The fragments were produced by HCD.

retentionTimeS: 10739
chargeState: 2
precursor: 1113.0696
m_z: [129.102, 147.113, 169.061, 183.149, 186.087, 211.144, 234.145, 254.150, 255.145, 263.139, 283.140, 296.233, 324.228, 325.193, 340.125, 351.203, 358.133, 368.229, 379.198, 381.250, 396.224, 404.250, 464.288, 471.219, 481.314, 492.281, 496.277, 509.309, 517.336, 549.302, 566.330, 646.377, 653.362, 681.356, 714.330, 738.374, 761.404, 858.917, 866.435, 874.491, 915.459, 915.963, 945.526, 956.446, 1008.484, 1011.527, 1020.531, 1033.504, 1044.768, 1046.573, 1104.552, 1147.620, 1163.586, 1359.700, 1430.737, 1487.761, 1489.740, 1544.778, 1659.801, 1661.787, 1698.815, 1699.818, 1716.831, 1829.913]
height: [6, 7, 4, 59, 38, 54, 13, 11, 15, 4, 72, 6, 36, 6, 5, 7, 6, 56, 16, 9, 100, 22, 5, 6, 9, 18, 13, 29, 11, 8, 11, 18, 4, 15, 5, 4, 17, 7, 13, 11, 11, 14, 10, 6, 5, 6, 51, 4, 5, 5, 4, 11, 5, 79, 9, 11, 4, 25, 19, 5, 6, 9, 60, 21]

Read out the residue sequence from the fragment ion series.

Precursor m/z = 1113.0696, charge = 2+, neutral mass = 2224.125 Da.

y ladder as read from the C-terminus, with water plus a proton (19.018) as the base:
y1 147.113: +128.095 = K
y2 234.145: +87.032 = S
y4 404.250: +170.105 = a gap that could be A + V, or G + L/I
y5 517.336: +113.086 = L/I
y6 646.377: +129.041 = E
y7 761.404: +115.027 = D
y8 874.491: +113.087 = L/I
y9 945.526: +71.035 = A
y10 1046.573: +101.047 = T
y11 1147.620: +101.047 = T
y13 1359.700: +212.080 = a gap that could be D + P
y14 1430.737: +71.037 = A
y15 1487.761: +57.024 = G
y16 1544.778: +57.017 = G
y17 1659.801: +115.023 = possibly D
y18 1716.831: +57.030 = G
y19 1829.913: +113.082 = L/I
Subtracting the last y ion from MH+: 395.22 = a gap (residues unknown)

Reading from the N-terminal end, the b series starts at a proton (1.007):
b2 186.087: +185.080 = a gap that could be A + N, or G + Q
b3 283.140: +97.053 = P
b4 396.224: +113.084 = L/I
b5 509.309: +113.085 = L/I
b6 566.330: +57.021 = G
b7 681.356: +115.026 = possibly D
b8 738.374: +57.018 = G
b(n) 866.435: +128.061 = a gap that could be Q, or A + G

What the steps support is [gap 185.080]PLLG[gap 115.026]GGA[gap 212.080]TTALDEL[gap 170.105]SK; they leave the rest open. Mass does not tell L from I, so L stands for either.

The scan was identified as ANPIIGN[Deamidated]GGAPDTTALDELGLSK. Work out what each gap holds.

AN accounts for the 185.080 gap (calc. 185.080).
N[Deamidated] accounts for the 115.026 gap (calc. 115.027).
PD accounts for the 212.080 gap (calc. 212.080).
GL accounts for the 170.105 gap (calc. 170.106).
Calculated mass 2224.122 Da; observed 2224.125 Da.

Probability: 0.99
What each peak is: 147.113 (y1); 234.145 (y2); 404.250 (y4); 517.336 (y5); 646.377 (y6); 761.404 (y7); 874.491 (y8); 945.526 (y9); 1046.573 (y10); 1147.620 (y11); 1359.700 (y13); 1430.737 (y14); 1487.761 (y15); 1544.778 (y16); 1659.801 (y17); 1716.831 (y18); 858.917 (y18(2+)); 1829.913 (y19); 915.459 (y19(2+)); 1020.531 (y21(2+)); 186.087 (b2); 283.140 (b3); 396.224 (b4); 509.309 (b5); 566.330 (b6); 681.356 (b7); 738.374 (b8); 866.435 (b10); 129.102 (y1-H2O); 1698.815 (y18-H2O); 1011.527 (y21-H2O(2+)); 169.061 (b2-NH3); 379.198 (b4-NH3); 492.281 (b5-NH3); 549.302 (b6-NH3); 255.145 (a3); 368.229 (a4); 481.314 (a5); 653.362 (a7); 1104.552 (precursor-NH3(2+)); 183.149 (int PI-CO); 211.144 (int PI); 324.228 (int PII); 381.250 (int PIIG); 496.277 (int PIIGN[Deamidated]); 915.963 (y19(2+)+i); 1699.818 (y18-H2O+i)